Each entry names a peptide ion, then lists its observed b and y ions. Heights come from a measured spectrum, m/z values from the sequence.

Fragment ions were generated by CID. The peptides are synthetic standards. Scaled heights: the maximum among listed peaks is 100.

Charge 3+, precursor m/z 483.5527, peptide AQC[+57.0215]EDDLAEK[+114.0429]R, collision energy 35
{175.119, 1} y1+
{200.103, 8} b2+
{273.653, 1} y3++
{309.172, 8} y4++
{360.134, 3} b3+
{365.714, 9} y5++
{417.257, 9} y2+
{423.227, 2} y6++
{545.262, 4} y8++
{546.299, 19} y3+
{604.203, 1} b5+
{617.337, 29} y4+
{625.278, 100} y9++
{719.230, 13} b6+
{832.314, 6} b7+

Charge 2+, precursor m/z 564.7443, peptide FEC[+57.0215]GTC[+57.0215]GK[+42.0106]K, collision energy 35
{277.118, 30} b2+
{317.218, 2} y2+
{374.240, 9} y3+
{426.689, 66} y7++
{437.149, 20} b3+
{491.691, 6} b8++
{494.170, 2} b4+
{534.270, 13} y4+
{595.218, 2} b5+
{635.318, 7} y5+
{692.340, 42} y6+
{755.249, 3} b6+
{852.370, 100} y7+
{981.413, 3} y8+
{982.376, 12} b8+

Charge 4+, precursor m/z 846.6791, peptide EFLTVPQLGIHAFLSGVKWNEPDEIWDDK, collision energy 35
{573.751, 1} y9++
{590.318, 1} b5+
{819.401, 3} y21+++
{827.454, 2} b15++
{837.394, 2} y13++
{909.421, 2} y15++
{920.400, 1} y7+
{932.133, 100} y24+++
{965.156, 12} y25+++
{965.963, 11} y16++
{998.838, 13} y26+++
{1036.533, 9} y27+++